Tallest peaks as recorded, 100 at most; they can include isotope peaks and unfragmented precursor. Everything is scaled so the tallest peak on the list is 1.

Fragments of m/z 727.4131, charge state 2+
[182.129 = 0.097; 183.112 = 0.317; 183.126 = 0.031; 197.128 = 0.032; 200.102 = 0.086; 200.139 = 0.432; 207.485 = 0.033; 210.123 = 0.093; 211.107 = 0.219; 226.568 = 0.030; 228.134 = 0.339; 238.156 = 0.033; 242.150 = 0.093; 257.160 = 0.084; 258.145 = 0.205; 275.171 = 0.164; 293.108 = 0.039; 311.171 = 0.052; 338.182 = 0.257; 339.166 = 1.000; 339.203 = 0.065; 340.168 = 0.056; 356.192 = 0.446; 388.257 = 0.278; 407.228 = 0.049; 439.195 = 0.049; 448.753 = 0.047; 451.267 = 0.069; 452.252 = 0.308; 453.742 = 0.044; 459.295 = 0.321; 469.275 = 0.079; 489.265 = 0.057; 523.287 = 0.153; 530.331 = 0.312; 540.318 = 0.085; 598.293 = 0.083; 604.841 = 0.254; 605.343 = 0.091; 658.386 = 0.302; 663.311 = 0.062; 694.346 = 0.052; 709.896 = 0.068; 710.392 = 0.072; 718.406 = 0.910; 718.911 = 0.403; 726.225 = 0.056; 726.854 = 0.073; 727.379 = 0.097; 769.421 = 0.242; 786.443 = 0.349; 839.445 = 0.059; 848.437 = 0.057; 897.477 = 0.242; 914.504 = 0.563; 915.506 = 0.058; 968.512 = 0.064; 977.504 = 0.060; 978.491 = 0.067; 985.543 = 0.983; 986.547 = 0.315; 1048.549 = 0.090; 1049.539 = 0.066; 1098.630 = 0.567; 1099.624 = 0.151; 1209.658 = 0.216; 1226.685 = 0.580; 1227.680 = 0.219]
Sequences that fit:
1. QVQLAQQQAALQK, 99%
Calculated monoisotopic mass: 1452.8049 Da; Precursor mass error: +4.7 ppm; Matched intensity: 85%; Cleavages seen: 10 of 12; Organism: Homo sapiens; Measured neutral mass: 1452.812 Da; Order taken from the database: Q1-V2, Q12-K13
Peak annotations:
275.171	y2 +QK
388.257	y3 +L
459.295	y4 +A
530.331	y5 +A
658.386	y6 +Q
786.443	y7 +Q
914.504	y8 +Q
985.543	y9 +A
1098.630	y10 +L
1226.685	y11 +Q
228.134	b2 +QV
356.192	b3 +Q
469.275	b4 +L
540.318	b5 +A
257.160	y2-H2O
258.145	y2-NH3
769.421	y7-NH3
897.477	y8-NH3
968.512	y9-NH3
1209.658	y11-NH3
210.123	b2-H2O
211.107	b2-NH3
338.182	b3-H2O
339.166	b3-NH3
451.267	b4-H2O
452.252	b4-NH3
523.287	b5-NH3
977.504	b9-H2O
978.491	b9-NH3
1048.549	b10-H2O
1049.539	b10-NH3
200.139	a2
718.406	precursor-H2O^2+
200.102	AQ internal
242.150	QL internal
340.168	b3-NH3 isotope
718.911	precursor-H2O^2+ isotope
915.506	y8 isotope
986.547	y9 isotope
1099.624	y10 isotope
1227.680	y11 isotope

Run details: Derived from Homo sapiens. The peptide ions were fragmented by HCD.